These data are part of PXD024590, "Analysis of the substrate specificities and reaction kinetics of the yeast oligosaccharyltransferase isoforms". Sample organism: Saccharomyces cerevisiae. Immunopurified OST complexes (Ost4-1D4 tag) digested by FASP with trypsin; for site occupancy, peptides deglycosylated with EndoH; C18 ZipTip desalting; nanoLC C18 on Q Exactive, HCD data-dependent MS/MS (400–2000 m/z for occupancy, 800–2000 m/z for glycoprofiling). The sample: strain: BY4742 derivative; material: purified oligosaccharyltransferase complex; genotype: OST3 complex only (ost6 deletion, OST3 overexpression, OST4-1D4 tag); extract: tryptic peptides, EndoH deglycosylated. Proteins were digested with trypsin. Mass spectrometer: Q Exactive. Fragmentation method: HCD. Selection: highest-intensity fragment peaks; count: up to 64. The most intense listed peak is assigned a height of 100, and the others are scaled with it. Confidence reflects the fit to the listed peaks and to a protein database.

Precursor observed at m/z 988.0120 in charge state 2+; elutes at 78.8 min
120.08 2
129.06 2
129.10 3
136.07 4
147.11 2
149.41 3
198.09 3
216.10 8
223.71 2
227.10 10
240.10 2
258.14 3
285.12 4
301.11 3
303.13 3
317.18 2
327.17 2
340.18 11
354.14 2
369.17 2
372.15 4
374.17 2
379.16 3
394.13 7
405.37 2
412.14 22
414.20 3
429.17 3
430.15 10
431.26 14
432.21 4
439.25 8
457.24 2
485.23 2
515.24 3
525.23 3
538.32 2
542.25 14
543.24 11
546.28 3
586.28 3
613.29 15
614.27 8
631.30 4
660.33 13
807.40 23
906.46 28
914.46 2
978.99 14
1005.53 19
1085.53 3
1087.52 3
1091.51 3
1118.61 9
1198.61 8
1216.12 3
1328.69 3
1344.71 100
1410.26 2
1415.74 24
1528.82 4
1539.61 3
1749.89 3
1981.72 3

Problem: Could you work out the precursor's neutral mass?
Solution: 1974.009 Da, calculated as (m/z − 1.00728) × 2.

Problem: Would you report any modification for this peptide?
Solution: Modifications to report: none.

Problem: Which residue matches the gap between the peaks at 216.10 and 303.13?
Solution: Here the gap is 87.03, a match for serine (S) with its residue mass of 87.03.

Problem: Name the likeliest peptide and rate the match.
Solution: QSSSGLAPEIVVFNDGNIK
Assignment confidence: very strong

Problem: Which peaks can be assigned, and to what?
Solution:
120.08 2 imm(F)
129.06 2 ?
129.10 3 y1-H2O
136.07 4 ?
147.11 2 y1
149.41 3 ?
198.09 3 b2-H2O
216.10 8 b2
223.71 2 ?
227.10 10 internal PE
240.10 2 ?
258.14 3 internal SGL
285.12 4 b3-H2O
301.11 3 ?
303.13 3 b3
317.18 2 ?
327.17 2 ?
340.18 11 internal PEI
354.14 2 ?
369.17 2 ?
372.15 4 b4-H2O
374.17 2 ?
379.16 3 ?
394.13 7 ?
405.37 2 ?
412.14 22 ?
414.20 3 ?
429.17 3 b5-H2O
430.15 10 b5-NH3
431.26 14 y4
432.21 4 ?
439.25 8 internal PEIV
457.24 2 ?
485.23 2 ?
515.24 3 ?
525.23 3 ?
538.32 2 internal PEIVV
542.25 14 b6-H2O
543.24 11 b6-NH3
546.28 3 y5
586.28 3 ?
613.29 15 b7-H2O
614.27 8 b7-NH3
631.30 4 b7
660.33 13 y6
807.40 23 y7
906.46 28 y8
914.46 2 ?
978.99 14 precursor-H2O²⁺
1005.53 19 y9
1085.53 3 ?
1087.52 3 ?
1091.51 3 ?
1118.61 9 y10
1198.61 8 ?
1216.12 3 ?
1328.69 3 ?
1344.71 100 y12
1410.26 2 ?
1415.74 24 y13
1528.82 4 y14
1539.61 3 ?
1749.89 3 ?
1981.72 3 ?